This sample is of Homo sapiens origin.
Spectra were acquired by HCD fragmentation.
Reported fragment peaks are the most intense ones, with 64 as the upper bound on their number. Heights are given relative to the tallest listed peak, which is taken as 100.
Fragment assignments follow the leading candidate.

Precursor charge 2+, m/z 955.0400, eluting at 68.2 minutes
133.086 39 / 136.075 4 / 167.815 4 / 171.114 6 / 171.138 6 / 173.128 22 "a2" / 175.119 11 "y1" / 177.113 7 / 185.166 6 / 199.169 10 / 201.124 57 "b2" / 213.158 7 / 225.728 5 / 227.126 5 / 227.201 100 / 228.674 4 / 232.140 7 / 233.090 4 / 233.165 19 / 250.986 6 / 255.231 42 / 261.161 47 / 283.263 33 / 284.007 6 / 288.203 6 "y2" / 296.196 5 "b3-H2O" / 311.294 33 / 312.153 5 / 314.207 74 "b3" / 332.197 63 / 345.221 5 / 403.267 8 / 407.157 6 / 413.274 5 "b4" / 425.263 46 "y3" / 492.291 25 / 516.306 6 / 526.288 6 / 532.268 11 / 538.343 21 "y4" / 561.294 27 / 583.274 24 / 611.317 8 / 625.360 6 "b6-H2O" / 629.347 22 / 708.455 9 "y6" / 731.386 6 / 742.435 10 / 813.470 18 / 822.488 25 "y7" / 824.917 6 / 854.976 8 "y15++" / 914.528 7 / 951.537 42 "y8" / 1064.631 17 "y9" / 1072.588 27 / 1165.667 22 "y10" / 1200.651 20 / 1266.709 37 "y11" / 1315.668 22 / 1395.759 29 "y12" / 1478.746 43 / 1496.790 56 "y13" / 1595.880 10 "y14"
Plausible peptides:
#1 TVLVTETTLENGLIHLR (prob. 99%)
Modified residues: none; Error: -1.4 ppm; Share of listed intensity explained: 40%; Bonds covered: 14 of 16; From protein: DNA polymerase subunit gamma-2 (POLG2, Q9UHN1); Residues: 440-456; Order not shown by the fragments: T1-V2, G12-L13